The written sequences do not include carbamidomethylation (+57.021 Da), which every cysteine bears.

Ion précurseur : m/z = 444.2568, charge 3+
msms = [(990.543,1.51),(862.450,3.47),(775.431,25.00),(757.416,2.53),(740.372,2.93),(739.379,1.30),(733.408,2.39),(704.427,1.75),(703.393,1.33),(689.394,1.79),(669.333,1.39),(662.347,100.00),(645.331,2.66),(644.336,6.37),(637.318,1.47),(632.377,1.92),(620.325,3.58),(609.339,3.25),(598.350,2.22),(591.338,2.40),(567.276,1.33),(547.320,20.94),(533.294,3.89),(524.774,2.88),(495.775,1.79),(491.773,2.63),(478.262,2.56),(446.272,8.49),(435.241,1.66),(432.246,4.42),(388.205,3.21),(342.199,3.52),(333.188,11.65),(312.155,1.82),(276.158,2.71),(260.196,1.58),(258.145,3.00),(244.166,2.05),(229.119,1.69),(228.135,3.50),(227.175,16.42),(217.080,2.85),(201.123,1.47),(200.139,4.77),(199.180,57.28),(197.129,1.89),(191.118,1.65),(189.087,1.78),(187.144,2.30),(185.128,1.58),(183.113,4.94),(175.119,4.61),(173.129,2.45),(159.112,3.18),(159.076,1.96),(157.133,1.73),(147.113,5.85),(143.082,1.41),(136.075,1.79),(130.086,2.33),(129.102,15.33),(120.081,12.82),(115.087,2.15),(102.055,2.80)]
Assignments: 147.113 y1; 276.158 y2; 432.246 y4; 533.294 y5; 620.325 y6; 733.408 y7; 862.450 y8; 990.543 y9; 495.775 y9++; 609.339 y11++; 228.135 b2; 598.350 b5; 129.102 y1-H2O; 130.086 y1-NH3; 258.145 y2-H2O; 200.139 a2; 102.055 Imm-E
Match: LNLKEISTGVEK (confidence 90%)
PTMs: none
Elemental formula: C58H103N15O20
Calculated mass: 1329.7504 Da
Error: -1.4 ppm
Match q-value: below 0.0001
Precursor neutral mass: 1329.749 Da

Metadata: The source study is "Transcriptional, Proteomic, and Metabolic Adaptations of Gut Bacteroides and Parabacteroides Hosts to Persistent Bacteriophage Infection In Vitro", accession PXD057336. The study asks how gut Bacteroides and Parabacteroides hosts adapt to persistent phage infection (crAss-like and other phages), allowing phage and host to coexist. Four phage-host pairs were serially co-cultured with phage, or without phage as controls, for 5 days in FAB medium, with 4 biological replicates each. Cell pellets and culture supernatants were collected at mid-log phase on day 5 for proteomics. Proteolysis: trypsin. How were the spectra acquired? On Orbitrap Exploris 480, using HCD.